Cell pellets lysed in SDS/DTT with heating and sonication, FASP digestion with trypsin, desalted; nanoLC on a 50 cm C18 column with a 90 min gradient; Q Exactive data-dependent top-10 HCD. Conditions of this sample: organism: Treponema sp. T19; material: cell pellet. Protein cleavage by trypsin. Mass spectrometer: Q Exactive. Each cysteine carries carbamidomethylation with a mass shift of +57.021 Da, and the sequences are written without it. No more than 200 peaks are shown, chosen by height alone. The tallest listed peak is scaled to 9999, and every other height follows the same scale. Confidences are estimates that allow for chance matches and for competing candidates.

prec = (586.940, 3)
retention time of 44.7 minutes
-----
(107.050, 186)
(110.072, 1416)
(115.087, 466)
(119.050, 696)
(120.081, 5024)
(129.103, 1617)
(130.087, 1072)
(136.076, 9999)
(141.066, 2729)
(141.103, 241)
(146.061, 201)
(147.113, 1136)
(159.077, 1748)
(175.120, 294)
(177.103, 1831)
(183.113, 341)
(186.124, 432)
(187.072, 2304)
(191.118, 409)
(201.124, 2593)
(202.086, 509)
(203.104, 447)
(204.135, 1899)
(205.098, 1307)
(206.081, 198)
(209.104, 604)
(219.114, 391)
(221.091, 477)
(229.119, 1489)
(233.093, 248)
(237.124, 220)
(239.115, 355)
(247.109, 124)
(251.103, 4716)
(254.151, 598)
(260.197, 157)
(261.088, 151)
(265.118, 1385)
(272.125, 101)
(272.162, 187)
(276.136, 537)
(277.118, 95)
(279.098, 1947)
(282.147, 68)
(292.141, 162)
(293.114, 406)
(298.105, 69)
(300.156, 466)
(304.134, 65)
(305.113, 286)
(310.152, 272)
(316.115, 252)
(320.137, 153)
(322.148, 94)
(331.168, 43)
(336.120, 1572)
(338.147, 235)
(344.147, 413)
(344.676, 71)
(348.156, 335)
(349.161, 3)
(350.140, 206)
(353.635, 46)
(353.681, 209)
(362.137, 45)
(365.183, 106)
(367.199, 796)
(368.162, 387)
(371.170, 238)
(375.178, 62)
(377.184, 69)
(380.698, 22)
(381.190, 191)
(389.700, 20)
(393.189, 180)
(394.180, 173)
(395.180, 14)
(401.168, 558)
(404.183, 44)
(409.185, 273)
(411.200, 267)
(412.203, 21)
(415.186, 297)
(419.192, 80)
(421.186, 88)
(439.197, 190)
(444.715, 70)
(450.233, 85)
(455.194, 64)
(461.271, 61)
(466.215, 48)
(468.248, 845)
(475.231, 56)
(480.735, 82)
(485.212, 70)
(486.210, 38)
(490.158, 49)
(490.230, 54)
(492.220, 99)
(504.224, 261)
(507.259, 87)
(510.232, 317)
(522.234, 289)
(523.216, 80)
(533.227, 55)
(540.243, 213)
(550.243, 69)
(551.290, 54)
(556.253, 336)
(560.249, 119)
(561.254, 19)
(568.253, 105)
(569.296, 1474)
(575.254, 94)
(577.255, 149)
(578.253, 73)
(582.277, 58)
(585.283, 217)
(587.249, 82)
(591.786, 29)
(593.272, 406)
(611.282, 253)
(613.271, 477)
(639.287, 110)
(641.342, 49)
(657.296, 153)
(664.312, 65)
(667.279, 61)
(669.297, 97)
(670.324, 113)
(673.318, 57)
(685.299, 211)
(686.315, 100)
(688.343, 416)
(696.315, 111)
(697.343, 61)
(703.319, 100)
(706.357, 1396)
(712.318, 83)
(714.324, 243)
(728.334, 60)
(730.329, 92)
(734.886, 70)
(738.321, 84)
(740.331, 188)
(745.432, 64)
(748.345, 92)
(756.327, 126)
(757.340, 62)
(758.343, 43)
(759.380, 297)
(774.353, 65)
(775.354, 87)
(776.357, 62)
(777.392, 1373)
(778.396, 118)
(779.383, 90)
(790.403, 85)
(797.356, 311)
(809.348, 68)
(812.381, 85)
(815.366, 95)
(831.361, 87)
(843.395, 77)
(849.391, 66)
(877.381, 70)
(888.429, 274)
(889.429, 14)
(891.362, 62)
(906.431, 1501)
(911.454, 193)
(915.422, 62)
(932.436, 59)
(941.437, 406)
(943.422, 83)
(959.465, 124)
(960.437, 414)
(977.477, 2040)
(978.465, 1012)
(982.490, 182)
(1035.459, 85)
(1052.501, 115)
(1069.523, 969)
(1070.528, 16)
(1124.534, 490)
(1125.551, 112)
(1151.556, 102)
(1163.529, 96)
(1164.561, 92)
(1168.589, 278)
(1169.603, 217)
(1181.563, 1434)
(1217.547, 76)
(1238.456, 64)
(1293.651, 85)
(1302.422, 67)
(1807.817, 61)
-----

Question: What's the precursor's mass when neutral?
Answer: 1757.798 Da, i.e. (m/z − 1.00728) × 3.

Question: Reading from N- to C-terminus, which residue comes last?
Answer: Lysine [K].

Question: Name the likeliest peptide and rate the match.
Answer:
* ADIDYGFAEAHTTYGK | secure

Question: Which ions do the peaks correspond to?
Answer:
y1	147.113
y2	204.135
y3	367.199
y4	468.248
y5	569.296
y6	706.357
y6(2+)	353.681
y7	777.392
y8	906.431
y9	977.477
y10	1124.534
y11	1181.563
y13(2+)	730.329
b2	187.072
b3	300.156
b4	415.186
y1-H2O	129.103
y1-NH3	130.087
y2-H2O	186.124
y4-H2O	450.233
y5-H2O	551.290
y6-H2O	688.343
y6-H2O(2+)	344.676
y7-H2O	759.380
y8-H2O	888.429
y8-H2O(2+)	444.715
y9-H2O	959.465
y11-H2O(2+)	582.277
b3-H2O	282.147
a2	159.077
a3	272.162
internal GF-CO	177.103
internal FA-CO	191.118
internal DI-CO	201.124
internal TT	203.104
internal GF	205.098
internal AH	209.104
internal FA	219.114
internal DI	229.119
internal TY-CO	237.124
internal HT	239.115
internal TY-H2O	247.109
internal DY-CO	251.103
internal TY	265.118
internal AEA	272.125
internal GFA	276.136
internal DY	279.098
internal AHT-H2O	292.141
internal AHT	310.152
internal EAH-H2O	320.137
internal DYG	336.120
internal EAH	338.147
internal DID	344.147
internal FAE	348.156
internal YGF	368.162
internal AEAH	409.185
internal AHTT	411.200
internal FAEA	419.192
internal YGFA	439.197
imm. H	110.072
imm. F	120.081
imm. Y	136.076
internal FAE M+1	349.161
internal AHTT M+1	412.203
y7 M+1	778.396
y8-H2O M+1	889.429

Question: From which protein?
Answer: Small ribosomal subunit protein uS3 (rpsC, A0A0B7H212, Treponema phagedenis), residues 182 to 197 (not unique: other genes encoding it, 1).